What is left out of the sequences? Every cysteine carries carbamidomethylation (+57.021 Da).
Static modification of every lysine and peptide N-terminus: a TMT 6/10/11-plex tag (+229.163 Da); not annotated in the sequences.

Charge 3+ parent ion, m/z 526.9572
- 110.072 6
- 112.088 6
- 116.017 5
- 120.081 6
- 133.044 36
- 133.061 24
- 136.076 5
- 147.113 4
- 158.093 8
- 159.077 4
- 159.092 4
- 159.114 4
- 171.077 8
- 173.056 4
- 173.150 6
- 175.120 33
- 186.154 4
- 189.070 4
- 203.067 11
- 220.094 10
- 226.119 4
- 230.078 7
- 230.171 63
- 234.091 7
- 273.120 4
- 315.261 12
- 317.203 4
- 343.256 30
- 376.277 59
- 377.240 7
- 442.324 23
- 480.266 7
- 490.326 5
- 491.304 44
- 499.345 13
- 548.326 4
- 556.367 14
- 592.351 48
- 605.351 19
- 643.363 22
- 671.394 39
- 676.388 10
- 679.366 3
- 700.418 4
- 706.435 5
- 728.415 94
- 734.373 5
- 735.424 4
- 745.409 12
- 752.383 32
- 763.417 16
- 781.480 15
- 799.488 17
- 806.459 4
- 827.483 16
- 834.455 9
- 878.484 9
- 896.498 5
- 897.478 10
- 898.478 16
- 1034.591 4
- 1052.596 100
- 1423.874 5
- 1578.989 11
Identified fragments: y1 at 376.277, y2 at 491.304, y3 at 592.351, y4 at 752.383, b1 at 343.256, b2 at 442.324, b3 at 499.345, b4 at 556.367, b5 at 671.394, b6 at 728.415, b7 at 827.483, y4-H2O at 734.373, a1 at 315.261, a6 at 700.418, a7 at 799.488, int. GD at 173.056, int. GGD at 230.078, Imm-C(cam) at 133.044, whole tag at 230.171
Putative peptide: IVGGDGVCTDK [0.99]
Modifications: only the fixed ones
Elemental formula: C61[13C]8H117N15[15N]2O22S
Calculated monoisotopic mass: 1577.8489 Da
Error: +0.6 ppm
Share of listed intensity explained: 54%
Backbone bonds with an ion: 10 of 10
Protein match: ABC-type transporter, periplasmic component: HAAT family (livK2, Q0K7B6)
Protein positions: 272-282
Protein's organism: Cupriavidus necator
Residues the ladder does not order: none

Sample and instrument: The biological source of the sample is Cupriavidus necator H16. Sample conditions: strain: H16; material: cells. Enzyme: trypsin. These spectra were measured on Q Exactive. Note that fragments of known charge are reported as if singly charged.